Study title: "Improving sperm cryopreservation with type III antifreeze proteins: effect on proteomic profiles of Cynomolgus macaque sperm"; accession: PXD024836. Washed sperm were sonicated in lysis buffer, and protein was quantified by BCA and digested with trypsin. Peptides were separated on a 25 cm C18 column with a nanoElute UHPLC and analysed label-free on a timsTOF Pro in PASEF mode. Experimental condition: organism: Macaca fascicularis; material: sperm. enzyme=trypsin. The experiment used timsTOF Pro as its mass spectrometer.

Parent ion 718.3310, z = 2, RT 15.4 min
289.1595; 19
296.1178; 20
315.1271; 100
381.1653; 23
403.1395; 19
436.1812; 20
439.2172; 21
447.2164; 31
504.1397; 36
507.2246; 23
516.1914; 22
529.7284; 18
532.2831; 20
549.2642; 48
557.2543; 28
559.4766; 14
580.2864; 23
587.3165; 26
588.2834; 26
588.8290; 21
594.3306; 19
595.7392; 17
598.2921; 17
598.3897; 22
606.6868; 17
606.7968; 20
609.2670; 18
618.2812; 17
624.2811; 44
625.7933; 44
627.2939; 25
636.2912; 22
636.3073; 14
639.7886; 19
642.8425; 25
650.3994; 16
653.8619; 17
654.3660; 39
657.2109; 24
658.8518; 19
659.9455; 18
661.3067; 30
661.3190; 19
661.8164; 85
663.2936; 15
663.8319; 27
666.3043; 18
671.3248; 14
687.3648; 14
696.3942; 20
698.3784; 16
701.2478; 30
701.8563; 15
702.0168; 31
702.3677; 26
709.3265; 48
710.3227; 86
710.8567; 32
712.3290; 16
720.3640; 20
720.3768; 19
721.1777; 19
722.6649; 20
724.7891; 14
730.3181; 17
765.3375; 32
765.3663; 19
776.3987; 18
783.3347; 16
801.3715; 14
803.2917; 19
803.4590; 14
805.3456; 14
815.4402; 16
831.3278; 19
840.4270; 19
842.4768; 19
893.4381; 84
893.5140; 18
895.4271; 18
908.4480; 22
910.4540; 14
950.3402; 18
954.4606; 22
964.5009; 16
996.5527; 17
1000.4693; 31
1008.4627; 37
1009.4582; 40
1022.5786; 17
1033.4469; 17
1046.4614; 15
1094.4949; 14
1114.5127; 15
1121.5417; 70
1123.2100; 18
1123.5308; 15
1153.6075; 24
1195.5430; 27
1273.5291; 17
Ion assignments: y(3) (436.1812) | y(4) (549.2642) | y(5) (636.3073) | y(6) (765.3375) | y(7) (893.4381) | y(7)++ (447.2164) | y(8) (1008.4627) | y(9) (1121.5417) | y(10)++ (625.7933) | y(11)++ (661.3190) | b(3) (315.1271) | b(6) (671.3248) | b(9) (1000.4693) | y(5)-H2O (618.2812) | b(7)-NH3 (783.3347) | b(11)-H2O++ (636.2912) | parent-H2O++ (709.3265) | y(8) iso1 (1009.4582)
Ranked matches:
1) NAEIDKESLC[+57.0215]EK (99%)
Modified residues: carbamidomethylation on C10
Molecular formula: C58H98N16O24S
Calculated mass: 1434.6661 Da
Share of listed intensity explained: 28%
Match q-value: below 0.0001
Residues the ladder does not order: C10-K12